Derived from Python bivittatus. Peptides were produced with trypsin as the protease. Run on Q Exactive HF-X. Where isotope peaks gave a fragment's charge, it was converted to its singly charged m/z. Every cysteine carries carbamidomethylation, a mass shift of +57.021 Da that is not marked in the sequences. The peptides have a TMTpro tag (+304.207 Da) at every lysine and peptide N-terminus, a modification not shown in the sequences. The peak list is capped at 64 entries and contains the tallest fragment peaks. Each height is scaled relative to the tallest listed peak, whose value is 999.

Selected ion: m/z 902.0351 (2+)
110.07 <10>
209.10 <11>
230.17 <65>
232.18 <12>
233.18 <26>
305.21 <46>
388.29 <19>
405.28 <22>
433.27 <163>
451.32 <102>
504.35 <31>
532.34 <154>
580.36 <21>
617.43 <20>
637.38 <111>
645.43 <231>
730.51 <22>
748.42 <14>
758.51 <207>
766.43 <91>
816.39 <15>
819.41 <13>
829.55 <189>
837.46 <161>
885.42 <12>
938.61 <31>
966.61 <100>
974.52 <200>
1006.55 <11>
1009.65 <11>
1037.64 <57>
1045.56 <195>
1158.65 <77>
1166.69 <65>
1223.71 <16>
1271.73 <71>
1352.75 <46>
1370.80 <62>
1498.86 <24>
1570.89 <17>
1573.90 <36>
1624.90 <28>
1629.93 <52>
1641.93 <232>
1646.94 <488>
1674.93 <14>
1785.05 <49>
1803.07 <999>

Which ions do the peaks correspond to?
y1+ 451.32
y2+ 580.36
y3+ 637.38
y4+ 766.43
y5+ 837.46
y6+ 974.52
y7+ 1045.56
y8+ 1158.65
y9+ 1271.73
y10+ 1370.80
b1+ 433.27
b2+ 532.34
b3+ 645.43
b4+ 758.51
b5+ 829.55
b6+ 966.61
b7+ 1037.64
b8+ 1166.69
b9+ 1223.71
b10+ 1352.75
y4-H2O+ 748.42
a1+ 405.28
a2+ 504.35
a3+ 617.43
a4+ 730.51
a6+ 938.61
a7+ 1009.65
precursor+ 1803.07
int. AH 209.10
Imm-H 110.07
whole tag 305.21

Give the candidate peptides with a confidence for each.
QVLIAHAEGEK - confident, 99%